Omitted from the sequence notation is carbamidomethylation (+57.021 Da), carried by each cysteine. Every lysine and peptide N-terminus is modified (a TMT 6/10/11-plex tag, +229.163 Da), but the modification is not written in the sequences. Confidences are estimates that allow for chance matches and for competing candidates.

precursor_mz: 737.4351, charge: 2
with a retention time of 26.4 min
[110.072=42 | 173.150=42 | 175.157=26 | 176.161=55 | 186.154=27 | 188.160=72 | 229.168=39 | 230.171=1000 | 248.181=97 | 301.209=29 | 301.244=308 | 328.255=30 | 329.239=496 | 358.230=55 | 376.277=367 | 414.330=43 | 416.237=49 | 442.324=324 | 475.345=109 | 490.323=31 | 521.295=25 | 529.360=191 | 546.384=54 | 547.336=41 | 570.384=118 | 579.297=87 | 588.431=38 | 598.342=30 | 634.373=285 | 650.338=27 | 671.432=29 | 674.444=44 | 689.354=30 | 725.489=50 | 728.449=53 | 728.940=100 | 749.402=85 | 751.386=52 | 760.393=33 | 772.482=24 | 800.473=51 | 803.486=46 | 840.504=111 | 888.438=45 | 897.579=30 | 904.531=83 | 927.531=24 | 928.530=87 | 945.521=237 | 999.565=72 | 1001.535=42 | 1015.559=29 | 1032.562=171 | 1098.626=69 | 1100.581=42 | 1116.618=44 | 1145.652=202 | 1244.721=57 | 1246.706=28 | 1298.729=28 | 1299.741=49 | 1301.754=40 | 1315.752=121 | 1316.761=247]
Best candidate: VLSPVDSGNK (probable)
Formula: C59[13C]8H114N14[15N]2O20; Precursor mass error: -3.2 ppm; Share of listed intensity explained: 60%; Species: Homo sapiens; Precursor neutral mass: 1472.856 Da; Stretches of unproven order: P4-V5
Identified fragments:
m/z 230.171: cleaved tag
m/z 301.244: a1
m/z 329.239: b1
m/z 376.277: y1
m/z 414.330: a2
m/z 442.324: b2
m/z 490.323: y2
m/z 529.360: b3
m/z 547.336: y3
m/z 634.373: y4
m/z 725.489: b5
m/z 749.402: y5
m/z 840.504: b6
m/z 927.531: b7
m/z 945.521: y7
m/z 1032.562: y8
m/z 1145.652: y9
Probably co-isolated: VLQTEQAVK, 2+, precursor 737.46. Ions: y2 475.345, y3 546.384, b3 570.384, b4 671.432, y4 674.444, b5 800.473, y5 803.486, y6 904.531, b6 928.530, b7 999.565

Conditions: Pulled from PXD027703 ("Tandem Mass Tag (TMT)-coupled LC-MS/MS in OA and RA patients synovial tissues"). The material is from Homo sapiens. Sample details: run type: fraction series; material: synovial tissue; mixed groups: rheumatoid arthritis pools and osteoarthritis pools; extract: high pH reversed-phase peptide fraction. Protein cleavage by trypsin. The instrument in this experiment was Q Exactive; ions were fragmented by HCD.